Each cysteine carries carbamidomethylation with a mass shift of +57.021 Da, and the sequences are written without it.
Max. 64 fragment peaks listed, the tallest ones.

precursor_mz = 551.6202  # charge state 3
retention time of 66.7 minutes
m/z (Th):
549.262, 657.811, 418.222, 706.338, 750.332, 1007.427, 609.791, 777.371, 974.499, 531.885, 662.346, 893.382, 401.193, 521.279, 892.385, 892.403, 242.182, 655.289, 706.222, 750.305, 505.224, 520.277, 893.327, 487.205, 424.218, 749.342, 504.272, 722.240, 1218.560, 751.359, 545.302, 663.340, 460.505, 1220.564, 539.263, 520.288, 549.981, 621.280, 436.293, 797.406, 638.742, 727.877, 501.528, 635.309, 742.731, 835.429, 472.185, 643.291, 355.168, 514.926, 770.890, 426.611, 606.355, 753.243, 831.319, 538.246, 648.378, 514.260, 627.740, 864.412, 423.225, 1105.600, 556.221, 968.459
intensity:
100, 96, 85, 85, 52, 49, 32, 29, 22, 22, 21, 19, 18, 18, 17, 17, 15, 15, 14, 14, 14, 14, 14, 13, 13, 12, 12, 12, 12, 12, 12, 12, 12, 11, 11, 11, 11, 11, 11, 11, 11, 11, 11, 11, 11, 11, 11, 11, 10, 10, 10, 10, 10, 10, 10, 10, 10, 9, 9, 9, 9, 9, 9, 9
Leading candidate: LKPPPLDDDLMGWR [0.99]
Modified residues: none | Precursor error: -0.3 ppm | Bonds covered: 9 of 13 | Precursor neutral mass: 1651.839 Da | Order taken from the database: L1-K2, P5-L6, G12-R14
Fragment assignments: y_3 +GWR (418.222), y_4 +M (549.262), y_5 +L (662.346), y_6 +D (777.371), y_7 +D (892.403), y_8 +D (1007.427), y_11^2 +PPL (657.811), y_12^2 +P (706.338), b_2 +LK (242.182), b_4 +PP (436.293), y_3-17 (401.193), int. PPLD (423.225), int. PPPLD (520.277), int. PPPLDD (635.309)

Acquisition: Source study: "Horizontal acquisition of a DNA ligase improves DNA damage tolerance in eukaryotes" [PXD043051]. Organism: Adineta vaga. Sample details: material: whole animal soluble protein extract. The sample was digested using trypsin. Instrument for these spectra: timsTOF Pro.